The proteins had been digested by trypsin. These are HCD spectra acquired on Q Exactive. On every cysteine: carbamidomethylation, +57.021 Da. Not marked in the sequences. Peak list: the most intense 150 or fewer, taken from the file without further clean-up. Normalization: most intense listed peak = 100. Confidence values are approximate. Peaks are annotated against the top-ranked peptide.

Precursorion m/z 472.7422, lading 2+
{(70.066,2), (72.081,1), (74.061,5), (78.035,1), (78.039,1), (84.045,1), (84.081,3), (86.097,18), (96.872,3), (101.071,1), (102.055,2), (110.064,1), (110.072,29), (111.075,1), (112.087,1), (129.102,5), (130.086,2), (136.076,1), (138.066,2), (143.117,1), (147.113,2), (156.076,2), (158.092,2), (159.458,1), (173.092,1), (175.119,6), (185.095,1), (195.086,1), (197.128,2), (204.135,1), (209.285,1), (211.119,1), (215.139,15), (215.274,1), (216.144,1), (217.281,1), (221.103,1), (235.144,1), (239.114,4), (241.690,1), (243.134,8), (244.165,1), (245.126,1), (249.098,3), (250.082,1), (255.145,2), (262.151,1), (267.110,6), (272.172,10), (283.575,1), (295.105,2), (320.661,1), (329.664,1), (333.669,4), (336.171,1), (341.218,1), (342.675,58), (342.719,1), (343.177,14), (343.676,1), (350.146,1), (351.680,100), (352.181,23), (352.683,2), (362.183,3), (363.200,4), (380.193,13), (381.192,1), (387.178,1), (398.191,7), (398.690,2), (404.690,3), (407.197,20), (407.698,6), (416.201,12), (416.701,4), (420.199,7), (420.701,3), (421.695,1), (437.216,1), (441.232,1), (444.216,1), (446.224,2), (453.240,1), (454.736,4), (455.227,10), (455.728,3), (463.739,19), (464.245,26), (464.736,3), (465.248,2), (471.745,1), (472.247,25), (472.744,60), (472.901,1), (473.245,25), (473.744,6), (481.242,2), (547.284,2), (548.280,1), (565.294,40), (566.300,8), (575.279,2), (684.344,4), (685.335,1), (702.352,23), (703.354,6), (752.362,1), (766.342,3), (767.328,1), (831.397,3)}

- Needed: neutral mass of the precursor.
  Subtract 1.00728 from the m/z and multiply the result by 2: 943.470 Da.

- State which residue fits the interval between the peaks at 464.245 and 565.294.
  Spacing 101.049 -> threonine (T), residue mass 101.048.

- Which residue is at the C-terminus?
  It is arginine (R).

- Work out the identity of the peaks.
  * 175.119 = y1 +R
* 262.151 = y2 +S
* 363.200 = y3 +T
* 464.245 = y4 +T
* 565.294 = y5 +T
* 702.352 = y6 +H
* 351.680 = y6++
* 831.397 = y7 +E
* 416.201 = y7++
* 243.134 = b2 +LE
* 380.193 = b3 +H
* 481.242 = b4 +T
* 158.092 = y1-NH3
* 245.126 = y2-NH3
* 547.284 = y5-H2O
* 684.344 = y6-H2O
* 342.675 = y6-H2O++
* 407.197 = y7-H2O++
* 362.183 = b3-H2O
* 752.362 = b7-H2O
* 215.139 = a2
* 463.739 = prec-H2O++
* 472.744 = prec++
* 211.119 = internal HT-CO
* 221.103 = internal HT-H2O
* 239.114 = internal HT
* 249.098 = internal EH-H2O
* 267.110 = internal EH
* 74.061 = imm T
* 84.045 = imm E-H2O
* 86.097 = imm L/I
* 102.055 = imm E
* 110.072 = imm H
* 112.087 = imm R-NH3
* 111.075 = imm H M+1
* 216.144 = a2 M+1
* 343.177 = y6-H2O++ M+1
* 343.676 = y6-H2O++ M+2
* 352.181 = y6++ M+1
* 352.683 = y6++ M+2
* 407.698 = y7-H2O++ M+1
* 416.701 = y7++ M+1
* 465.248 = y4 M+1
* 473.245 = prec++ M+1
* 473.744 = prec++ M+2
* 566.300 = y5 M+1
* 703.354 = y6 M+1

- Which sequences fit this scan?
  {"LEHTTTSR": "99%"}

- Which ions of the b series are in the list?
  b2, b3 and b4.

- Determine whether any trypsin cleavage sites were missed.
  Count: 0.